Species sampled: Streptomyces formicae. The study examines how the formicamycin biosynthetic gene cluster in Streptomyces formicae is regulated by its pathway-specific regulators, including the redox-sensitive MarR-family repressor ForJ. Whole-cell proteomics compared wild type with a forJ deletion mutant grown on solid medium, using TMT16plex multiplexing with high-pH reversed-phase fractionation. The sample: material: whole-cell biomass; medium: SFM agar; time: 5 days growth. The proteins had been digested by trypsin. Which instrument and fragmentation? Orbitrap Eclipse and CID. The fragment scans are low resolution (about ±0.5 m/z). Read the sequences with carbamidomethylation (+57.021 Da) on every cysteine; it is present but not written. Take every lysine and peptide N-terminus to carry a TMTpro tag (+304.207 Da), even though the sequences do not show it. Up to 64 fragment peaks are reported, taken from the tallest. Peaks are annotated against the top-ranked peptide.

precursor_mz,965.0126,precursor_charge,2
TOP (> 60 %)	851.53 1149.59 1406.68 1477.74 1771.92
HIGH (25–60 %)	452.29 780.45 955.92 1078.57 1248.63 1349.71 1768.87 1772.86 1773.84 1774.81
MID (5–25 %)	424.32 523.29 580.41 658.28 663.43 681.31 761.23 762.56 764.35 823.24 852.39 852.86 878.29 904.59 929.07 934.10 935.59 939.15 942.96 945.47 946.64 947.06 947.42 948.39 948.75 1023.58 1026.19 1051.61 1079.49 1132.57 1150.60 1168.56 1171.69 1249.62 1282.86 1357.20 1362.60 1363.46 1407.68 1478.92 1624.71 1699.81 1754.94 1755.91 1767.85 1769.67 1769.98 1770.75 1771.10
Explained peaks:
y7: 764.35
y8 +N: 878.29
y10 +LS: 1078.57
y11 +A: 1149.59
y12 +V: 1248.63
y13 +T: 1349.71
y14 +G: 1406.68
y15 +A: 1477.74
b1 +F: 452.29
b2 +A: 523.29
b3 +G: 580.41
b4 +T: 681.31
b5 +V: 780.45
b6 +A: 851.53
b8 +LS: 1051.61
b15: 1754.94
y9-H2O: 947.42
y11-NH3: 1132.57
b4-H2O: 663.43
b5-H2O: 762.56
a1: 424.32
a8: 1023.58
parent-H2O^2: 955.92
b6+i: 852.39
y10+i: 1079.49
y11+i: 1150.60
y12+i: 1249.62
y14+i: 1407.68
y15+i: 1478.92
b15+i: 1755.91
Sequence: FAGTVALSNCSGSVVR
Match confidence: 99%
PTMs: only the fixed ones
Chemical formula: C76[13C]7H138N22[15N]2O26S
Calculated monoisotopic mass: 1928.0110 Da
Cleavages seen: 9 of 15
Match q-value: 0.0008
Observed mass: 1928.011 Da
Cleavage: one end was not made by the enzyme